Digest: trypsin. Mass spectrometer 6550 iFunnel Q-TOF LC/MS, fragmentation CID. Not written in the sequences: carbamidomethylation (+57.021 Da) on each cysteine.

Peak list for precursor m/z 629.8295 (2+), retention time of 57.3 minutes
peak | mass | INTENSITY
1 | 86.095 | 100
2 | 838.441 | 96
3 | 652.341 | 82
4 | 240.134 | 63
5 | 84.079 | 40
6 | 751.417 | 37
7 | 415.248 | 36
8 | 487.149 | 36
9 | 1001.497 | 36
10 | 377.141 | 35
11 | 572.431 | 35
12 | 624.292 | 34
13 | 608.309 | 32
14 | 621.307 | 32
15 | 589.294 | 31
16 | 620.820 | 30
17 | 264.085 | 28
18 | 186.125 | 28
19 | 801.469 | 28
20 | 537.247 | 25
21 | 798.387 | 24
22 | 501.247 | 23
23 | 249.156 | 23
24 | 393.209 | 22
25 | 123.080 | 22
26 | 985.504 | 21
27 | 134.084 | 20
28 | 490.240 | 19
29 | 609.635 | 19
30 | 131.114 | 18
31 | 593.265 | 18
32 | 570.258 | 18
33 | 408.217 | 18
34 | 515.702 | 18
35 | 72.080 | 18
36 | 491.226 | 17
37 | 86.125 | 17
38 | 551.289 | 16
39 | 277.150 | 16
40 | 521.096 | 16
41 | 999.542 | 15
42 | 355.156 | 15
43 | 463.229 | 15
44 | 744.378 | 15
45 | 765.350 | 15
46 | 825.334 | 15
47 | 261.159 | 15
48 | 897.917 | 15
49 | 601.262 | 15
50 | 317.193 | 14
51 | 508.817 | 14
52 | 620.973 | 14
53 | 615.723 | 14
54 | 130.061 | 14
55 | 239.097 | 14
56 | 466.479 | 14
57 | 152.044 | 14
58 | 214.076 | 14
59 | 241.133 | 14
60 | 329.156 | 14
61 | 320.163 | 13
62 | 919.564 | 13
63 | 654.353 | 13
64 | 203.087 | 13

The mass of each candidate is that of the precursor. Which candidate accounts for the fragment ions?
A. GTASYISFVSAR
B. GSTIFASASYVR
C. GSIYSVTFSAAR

The answer is C, GSIYSVTFSAAR.

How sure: very high, 99%
Assigned peaks:
72.080: imm V
86.095: imm L/I
240.134: b3-H2O
317.193: y3
501.247: y9++
551.289: y5
589.294: b6-H2O
620.820: precursor-H2O++
621.307: precursor-NH3++
652.341: y6
751.417: y7
838.441: y8
1001.497: y9